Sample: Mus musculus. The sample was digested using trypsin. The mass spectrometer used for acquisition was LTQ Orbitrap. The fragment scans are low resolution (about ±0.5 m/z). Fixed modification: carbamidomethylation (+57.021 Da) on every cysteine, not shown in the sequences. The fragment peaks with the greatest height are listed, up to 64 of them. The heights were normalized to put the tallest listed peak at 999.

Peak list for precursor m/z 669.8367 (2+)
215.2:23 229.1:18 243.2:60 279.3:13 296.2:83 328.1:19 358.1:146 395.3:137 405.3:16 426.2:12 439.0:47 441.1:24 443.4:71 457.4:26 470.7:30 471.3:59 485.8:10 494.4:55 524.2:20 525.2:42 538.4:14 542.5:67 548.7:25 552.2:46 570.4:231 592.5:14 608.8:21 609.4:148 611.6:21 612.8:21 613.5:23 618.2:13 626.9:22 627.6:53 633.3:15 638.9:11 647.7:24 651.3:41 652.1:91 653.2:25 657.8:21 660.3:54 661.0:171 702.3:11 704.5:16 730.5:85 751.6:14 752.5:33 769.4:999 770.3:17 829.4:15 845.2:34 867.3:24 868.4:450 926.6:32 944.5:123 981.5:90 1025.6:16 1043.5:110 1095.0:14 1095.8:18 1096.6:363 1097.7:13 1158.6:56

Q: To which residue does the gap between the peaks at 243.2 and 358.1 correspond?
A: A residue mass of 115.0, that of aspartate (D), matches the observed gap of 114.9.

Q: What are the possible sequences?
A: LEDLVCDVVDR[Label:13C(6)]
Chance of being right: 99%

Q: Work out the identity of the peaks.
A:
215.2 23 a2
229.1 18 ?
243.2 60 b2
279.3 13 ?
296.2 83 y2
328.1 19 ?
358.1 146 b3
395.3 137 y3
405.3 16 ?
426.2 12 ?
439.0 47 ?
441.1 24 ?
443.4 71 a4
457.4 26 ?
470.7 30 ?
471.3 59 b4
485.8 10 ?
494.4 55 y4
524.2 20 ?
525.2 42 ?
538.4 14 ?
542.5 67 ?
548.7 25 ?
552.2 46 ?
570.4 231 b5
592.5 14 ?
608.8 21 ?
609.4 148 y5
611.6 21 ?
612.8 21 ?
613.5 23 y10++
618.2 13 ?
626.9 22 ?
627.6 53 ?
633.3 15 ?
638.9 11 ?
647.7 24 ?
651.3 41 ?
652.1 91 ?
653.2 25 ?
657.8 21 ?
660.3 54 ?
661.0 171 p-H2O++
702.3 11 ?
704.5 16 ?
730.5 85 b6
751.6 14 ?
752.5 33 y6-NH3
769.4 999 y6
770.3 17 y6 iso1
829.4 15 ?
845.2 34 ?
867.3 24 ?
868.4 450 y7
926.6 32 b8-H2O
944.5 123 b8
981.5 90 y8
1025.6 16 b9-H2O
1043.5 110 b9
1095.0 14 ?
1095.8 18 ?
1096.6 363 y9
1097.7 13 y9 iso1
1158.6 56 b10